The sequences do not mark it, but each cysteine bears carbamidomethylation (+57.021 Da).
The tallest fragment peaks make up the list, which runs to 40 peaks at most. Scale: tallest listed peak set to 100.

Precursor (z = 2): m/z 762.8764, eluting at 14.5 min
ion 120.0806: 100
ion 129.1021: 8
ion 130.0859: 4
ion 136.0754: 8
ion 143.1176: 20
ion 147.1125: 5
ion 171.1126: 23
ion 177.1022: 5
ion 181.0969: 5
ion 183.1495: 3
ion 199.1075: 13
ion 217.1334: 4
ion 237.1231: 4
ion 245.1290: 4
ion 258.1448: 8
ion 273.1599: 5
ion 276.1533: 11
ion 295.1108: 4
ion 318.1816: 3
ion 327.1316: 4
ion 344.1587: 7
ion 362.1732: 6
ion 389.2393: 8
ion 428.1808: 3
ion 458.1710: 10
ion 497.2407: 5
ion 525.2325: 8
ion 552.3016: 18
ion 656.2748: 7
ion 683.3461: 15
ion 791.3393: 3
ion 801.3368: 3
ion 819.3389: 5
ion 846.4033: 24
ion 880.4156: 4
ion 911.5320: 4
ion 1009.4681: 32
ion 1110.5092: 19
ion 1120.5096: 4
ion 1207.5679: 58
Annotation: 147.1125 y1 | 276.1533 y2 | 389.2393 y3 | 552.3016 y4 | 683.3461 y5 | 846.4033 y6 | 1009.4681 y7 | 1110.5092 y8 | 1207.5679 y9 | 171.1126 b2 | 318.1816 b3 | 129.1021 y1-18 | 130.0859 y1-17 | 258.1448 y2-18 | 143.1176 a2 | 181.0969 int PT-18 | 199.1075 int PT | 217.1334 int FP-28 | 245.1290 int FP | 295.1108 int YM | 327.1316 int YY | 344.1587 int PTY-18 | 362.1732 int PTY | 428.1808 int TYY | 458.1710 int YYM | 525.2325 int PTYY | 656.2748 int PTYYM | 819.3389 int PTYYMY | 120.0806 imm(F) | 136.0754 imm(Y)
Proposed peptide: GLFPTYYMYLEK
Chance of being right: 99%
Alternative assignments: none found
Modifications: none; Formula: C75H105N13O19S; Matched intensity: 92%; Observed mass: 1523.738 Da; Order not shown by the fragments: G1-L2

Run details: Proteolysis was carried out with trypsin. These spectra were measured on Orbitrap Fusion Lumos.